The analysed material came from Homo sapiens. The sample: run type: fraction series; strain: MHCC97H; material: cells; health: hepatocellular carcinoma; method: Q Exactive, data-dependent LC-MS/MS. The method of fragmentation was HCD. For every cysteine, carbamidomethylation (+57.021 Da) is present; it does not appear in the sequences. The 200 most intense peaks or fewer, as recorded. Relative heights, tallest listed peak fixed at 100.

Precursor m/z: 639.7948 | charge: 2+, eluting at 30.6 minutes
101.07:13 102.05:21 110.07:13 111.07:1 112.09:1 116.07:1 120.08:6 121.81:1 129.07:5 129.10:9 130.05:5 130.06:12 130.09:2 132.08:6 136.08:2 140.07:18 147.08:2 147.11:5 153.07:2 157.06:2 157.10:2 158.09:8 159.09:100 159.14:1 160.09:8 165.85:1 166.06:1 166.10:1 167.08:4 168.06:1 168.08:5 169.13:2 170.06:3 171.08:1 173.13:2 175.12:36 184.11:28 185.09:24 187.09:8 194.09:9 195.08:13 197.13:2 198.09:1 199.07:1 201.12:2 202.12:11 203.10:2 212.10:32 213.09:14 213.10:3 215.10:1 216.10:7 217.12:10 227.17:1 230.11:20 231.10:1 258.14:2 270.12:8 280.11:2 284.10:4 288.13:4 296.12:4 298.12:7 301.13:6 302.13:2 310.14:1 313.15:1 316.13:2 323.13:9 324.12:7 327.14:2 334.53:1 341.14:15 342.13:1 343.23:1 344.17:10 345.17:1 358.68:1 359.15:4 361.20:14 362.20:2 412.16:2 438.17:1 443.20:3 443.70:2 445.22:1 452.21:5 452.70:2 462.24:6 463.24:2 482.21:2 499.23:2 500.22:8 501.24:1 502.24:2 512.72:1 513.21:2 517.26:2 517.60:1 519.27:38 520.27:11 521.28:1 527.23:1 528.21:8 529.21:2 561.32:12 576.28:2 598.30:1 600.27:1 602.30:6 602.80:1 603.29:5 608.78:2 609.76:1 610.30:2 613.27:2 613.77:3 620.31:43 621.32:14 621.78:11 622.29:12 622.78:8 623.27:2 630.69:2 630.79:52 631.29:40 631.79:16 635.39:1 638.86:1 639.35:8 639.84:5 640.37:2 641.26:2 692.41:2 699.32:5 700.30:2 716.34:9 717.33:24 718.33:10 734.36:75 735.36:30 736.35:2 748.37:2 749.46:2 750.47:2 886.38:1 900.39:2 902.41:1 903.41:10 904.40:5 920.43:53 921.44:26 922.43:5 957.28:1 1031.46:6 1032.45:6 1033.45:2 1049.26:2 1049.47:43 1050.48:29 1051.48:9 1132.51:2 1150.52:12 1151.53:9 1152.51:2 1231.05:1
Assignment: QTEWNTGTWR (confidence 99%)
Modified residues: none; Elemental formula: C56H79N17O18; Calculated monoisotopic mass: 1277.5789 Da; Precursor mass error: -3.0 ppm; Intensity explained: 70%; Backbone bonds with an ion: 9 of 9; Species: Homo sapiens; Precursor neutral mass: 1277.575 Da
Fragment annotation: 101.07 a1, 102.05 imm. E, 112.09 imm. R-NH3, 158.09 y1-NH3, 159.09 imm. W, 160.09 imm. W 13C, 175.12 y1, 198.09 int. NT-H2O, 202.12 a2, 203.10 int. TE-CO, 212.10 b2-H2O, 213.09 b2-NH3, 213.10 b2-H2O 13C, 216.10 int. NT, 230.11 b2, 231.10 int. TE, 270.12 int. TW-H2O, 288.13 int. TW, 298.12 int. EW-H2O, 301.13 int. WN, 302.13 int. WN 13C, 316.13 int. EW, 341.14 b3-H2O, 342.13 b3-NH3, 344.17 y2-NH3, 358.68 y6-H2O(2+), 359.15 b3, 361.20 y2, 362.20 y2 13C, 445.22 y3-NH3, 452.21 y7-NH3(2+), 452.70 y7-NH3(2+) 13C, 462.24 y3, 463.24 y3 13C, 502.24 y4-NH3, 519.27 y4, 520.27 y4 13C, 521.28 y4 13C2, 527.23 b4-H2O, 528.21 b4-NH3, 529.21 b4-NH3 13C, 602.30 y5-H2O, 603.29 y5-NH3, 620.31 y5, 621.32 y5 13C, 630.79 precursor-H2O(2+), 631.29 precursor-H2O(2+) 13C, 631.79 precursor-H2O(2+) 13C2, 716.34 y6-H2O, 717.33 y6-NH3, 734.36 y6, 735.36 y6 13C, 736.35 y6 13C2, 900.39 b8-H2O, 903.41 y7-NH3, 920.43 y7, 921.44 y7 13C, 922.43 y7 13C2, 1031.46 y8-H2O, 1032.45 y8-H2O 13C, 1033.45 y8-H2O 13C2, 1049.47 y8, 1050.48 y8 13C, 1051.48 y8 13C2, 1132.51 y9-H2O, 1150.52 y9